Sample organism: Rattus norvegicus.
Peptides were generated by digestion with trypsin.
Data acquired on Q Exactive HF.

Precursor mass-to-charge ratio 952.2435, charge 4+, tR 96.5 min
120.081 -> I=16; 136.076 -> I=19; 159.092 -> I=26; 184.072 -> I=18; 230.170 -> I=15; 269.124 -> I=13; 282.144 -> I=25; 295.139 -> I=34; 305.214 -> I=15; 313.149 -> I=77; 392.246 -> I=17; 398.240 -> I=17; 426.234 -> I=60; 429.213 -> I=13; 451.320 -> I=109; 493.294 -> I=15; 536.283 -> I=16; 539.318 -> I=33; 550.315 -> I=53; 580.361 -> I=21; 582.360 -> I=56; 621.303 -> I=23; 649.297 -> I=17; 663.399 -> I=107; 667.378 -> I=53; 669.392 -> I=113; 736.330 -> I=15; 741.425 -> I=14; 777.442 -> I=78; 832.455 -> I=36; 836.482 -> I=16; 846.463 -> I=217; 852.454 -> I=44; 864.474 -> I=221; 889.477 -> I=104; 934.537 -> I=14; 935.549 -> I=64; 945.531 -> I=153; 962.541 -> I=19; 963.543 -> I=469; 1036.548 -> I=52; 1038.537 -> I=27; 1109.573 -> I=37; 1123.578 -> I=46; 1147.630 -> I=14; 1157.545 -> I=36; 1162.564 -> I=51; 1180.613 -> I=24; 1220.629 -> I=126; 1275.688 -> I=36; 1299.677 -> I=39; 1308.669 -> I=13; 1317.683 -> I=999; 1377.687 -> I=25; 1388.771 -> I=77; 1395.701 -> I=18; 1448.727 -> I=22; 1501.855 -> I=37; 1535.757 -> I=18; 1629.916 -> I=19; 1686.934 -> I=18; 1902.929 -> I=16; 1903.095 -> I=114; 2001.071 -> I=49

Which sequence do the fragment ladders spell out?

The neutral mass of the precursor (m/z 952.2435, 4+) is 3804.945 Da.

y ladder from the C-terminus, baseline water + proton = 19.018:
y1 451.320: +432.302 = K(+304.21)
y2 582.360: +131.040 = M
y3 669.392: +87.032 = S
y4 832.455: +163.063 = Y
y5 889.477: +57.022 = G
y6 1036.548: +147.071 = F
y7 1123.578: +87.030 = S
y8 1220.629: +97.051 = P
y9 1317.683: +97.054 = P
y10 1448.727: +131.044 = M
y11 1535.757: +87.030 = S
MH+ minus the last y ion: 2270.20 = a gap that this step does not resolve

From a start of one proton (1.007), the b ions read from the N-terminal end:
b1 392.246: +391.239 = S with the terminal +304.21
b2 493.294: +101.048 = T
b3 550.315: +57.021 = G
b4 663.399: +113.084 = L/I
b5 777.442: +114.043 = N
b6 864.474: +87.032 = S
b7 963.543: +99.069 = V
b9 1147.630: +184.087 = possibly P + S (order not shown)
b10 1275.688: +128.058 = Q
b11 1388.771: +113.083 = L/I
b12 1501.855: +113.084 = L/I
b13 1629.916: +128.061 = Q
b14 1686.934: +57.018 = G
b16 2001.071: +314.137 = possibly Q + W (order not shown)

Between the cleavages of b 2001.071 and y 1535.757, by the precursor mass: 270.13 = possibly N + R (order not shown)

That gives (+304.21)-STGLNSV{184.087}QLLQG{314.137}{270.13}SMPPSFGYSMK(+304.21); these steps do not settle the rest. Any L could be I.

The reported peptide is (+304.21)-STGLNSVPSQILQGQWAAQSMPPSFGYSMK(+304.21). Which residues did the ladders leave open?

Gap 184.087 -> PS (184.085)
Gap 314.137 -> QW (314.138)
Gap 270.13 -> AAQ (270.133)
Total: 3804.946 Da calculated, 3804.945 Da from the precursor.

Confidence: firm
Marked peaks: imm(F) = 120.081, imm(Y) = 136.076, imm(W) = 159.092, int PPS = 282.144, int PSQ-H2O = 295.139, whole tag = 305.214, int PSQ = 313.149, b1 = 392.246, int PSQI = 426.234, int PPSF = 429.213, y1 = 451.320, b2 = 493.294, int PSQIL = 539.318, b3 = 550.315, y2 = 582.360, int PPSFGY = 649.297, b4 = 663.399, int PSQILQ = 667.378, y3 = 669.392, b5 = 777.442, y4 = 832.455, a6 = 836.482, b6-H2O = 846.463, b6 = 864.474, y5 = 889.477, a7 = 935.549, b7-H2O = 945.531, b7 = 963.543, y6 = 1036.548, y7 = 1123.578, b9 = 1147.630, y8 = 1220.629, b10 = 1275.688, y9-H2O = 1299.677, y9 = 1317.683, b11 = 1388.771, y10 = 1448.727, b12 = 1501.855, y11 = 1535.757, b13 = 1629.916, b14 = 1686.934, b16 = 2001.071